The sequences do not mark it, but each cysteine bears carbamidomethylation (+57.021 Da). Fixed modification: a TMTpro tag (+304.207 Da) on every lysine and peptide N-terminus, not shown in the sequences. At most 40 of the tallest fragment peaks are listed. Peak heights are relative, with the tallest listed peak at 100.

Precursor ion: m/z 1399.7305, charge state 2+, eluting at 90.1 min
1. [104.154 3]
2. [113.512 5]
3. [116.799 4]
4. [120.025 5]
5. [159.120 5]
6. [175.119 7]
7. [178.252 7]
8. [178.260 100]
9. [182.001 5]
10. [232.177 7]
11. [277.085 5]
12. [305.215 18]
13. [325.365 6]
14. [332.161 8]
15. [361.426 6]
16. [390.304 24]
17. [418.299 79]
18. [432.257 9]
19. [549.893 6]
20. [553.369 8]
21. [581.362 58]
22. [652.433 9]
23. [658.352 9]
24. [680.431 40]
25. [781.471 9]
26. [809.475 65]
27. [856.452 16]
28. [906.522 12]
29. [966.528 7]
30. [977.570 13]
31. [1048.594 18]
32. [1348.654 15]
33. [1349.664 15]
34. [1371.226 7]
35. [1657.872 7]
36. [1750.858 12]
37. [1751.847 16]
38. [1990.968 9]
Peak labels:
175.119,y1 +R
432.257,y4 +AVS
658.352,y6 +PE
856.452,y8 +PT
1348.654,y12
1750.858,y16
418.299,b1 +L
581.362,b2 +Y
680.431,b3 +V
809.475,b4 +E
906.522,b5 +P
977.570,b6 +A
1048.594,b7 +A
390.304,a1
553.369,a2
652.433,a3
332.161,internal-PFS
305.215,whole tag
1349.664,y12 M+1
1751.847,y16 M+1
Assignment: LYVEPAAPFSAPTYMPTPEAVSR
Reliability: near certain
Mods: only the fixed ones | Formula: C123[13C]7H197N27[15N]2O37S | Calculated mass: 2797.4321 Da | Mass error: +5.1 ppm | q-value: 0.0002 | Source protein: Titin (Ttn, A2ASS6) | Protein positions: 1381-1403 | Neutral mass: 2797.446 Da | Order not shown by the fragments: P8-A11, P12-M15, P16-T17, P18-E19, A20-S22

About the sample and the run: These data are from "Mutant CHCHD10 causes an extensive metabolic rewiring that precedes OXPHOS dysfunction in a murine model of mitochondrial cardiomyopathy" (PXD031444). Source species: Mus musculus. Conditions of this sample: material: heart. Digestion: trypsin. Instrument used: Orbitrap Fusion Lumos. Fragmentation used: HCD.